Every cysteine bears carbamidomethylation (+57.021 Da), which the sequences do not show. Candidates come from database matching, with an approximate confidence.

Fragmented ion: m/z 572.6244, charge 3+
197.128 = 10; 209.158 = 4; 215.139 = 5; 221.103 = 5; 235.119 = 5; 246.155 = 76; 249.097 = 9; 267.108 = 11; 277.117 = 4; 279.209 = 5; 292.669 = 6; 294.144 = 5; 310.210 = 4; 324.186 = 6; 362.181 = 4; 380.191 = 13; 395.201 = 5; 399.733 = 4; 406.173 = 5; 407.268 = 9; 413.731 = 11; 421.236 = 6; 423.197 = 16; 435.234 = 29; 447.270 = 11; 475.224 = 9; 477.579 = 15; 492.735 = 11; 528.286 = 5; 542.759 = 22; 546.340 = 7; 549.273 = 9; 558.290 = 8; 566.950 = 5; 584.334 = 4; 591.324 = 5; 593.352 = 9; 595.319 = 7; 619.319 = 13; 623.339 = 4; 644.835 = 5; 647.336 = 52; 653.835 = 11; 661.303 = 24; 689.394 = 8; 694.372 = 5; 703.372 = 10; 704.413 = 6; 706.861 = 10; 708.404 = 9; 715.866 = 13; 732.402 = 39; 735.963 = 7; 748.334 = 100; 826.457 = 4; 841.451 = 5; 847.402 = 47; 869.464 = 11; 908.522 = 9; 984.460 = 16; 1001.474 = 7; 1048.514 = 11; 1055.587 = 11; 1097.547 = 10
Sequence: [+43.0058]-LEHPVLHVSWNDAR
Certainty: very high
Modified residues: carbamylation on the N-terminus; Calculated monoisotopic mass: 1714.8540 Da; Precursor error: -1.5 ppm; Intensity explained: 69%; From protein: Inactive C-alpha-formylglycine-generating enzyme 2 (SUMF2, Q8NBJ7); Stretches of unproven order: L1-E2, P4-V5, N11-D12, A13-R14
Peak assignments: internal PV at 197.128, internal HP at 235.119, y2 at 246.155, internal EH-H2O at 249.097, internal EH at 267.108, internal PVL at 310.210, a3 at 395.201, b3 at 423.197, b7(2+) at 435.234, internal HPVL at 447.270, y4 at 475.224, y12(3+) at 477.579, y8(2+) at 492.735, b9(2+) at 528.286, internal PVLHV at 546.340, y9(2+) at 549.273, parent-NH3(3+) at 566.950, a5 at 591.324, b5 at 619.319, y11(2+) at 647.336, y5 at 661.303, y12-H2O(2+) at 706.861, y12(2+) at 715.866, b6 at 732.402, y6 at 748.334, y7 at 847.402, b7 at 869.464, y8 at 984.460, y9 at 1097.547

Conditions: The origin of the sample is Homo sapiens. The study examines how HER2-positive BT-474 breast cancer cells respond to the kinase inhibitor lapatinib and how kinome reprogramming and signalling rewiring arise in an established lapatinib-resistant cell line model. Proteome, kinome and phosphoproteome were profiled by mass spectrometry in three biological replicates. Recorded for this sample: strain: BT-474; material: cultured breast cancer cells; extract: full proteome, hydrophilic strong anion exchange fractionation; fraction: 13. Digestion enzyme: trypsin. Ion dissociation was performed by HCD.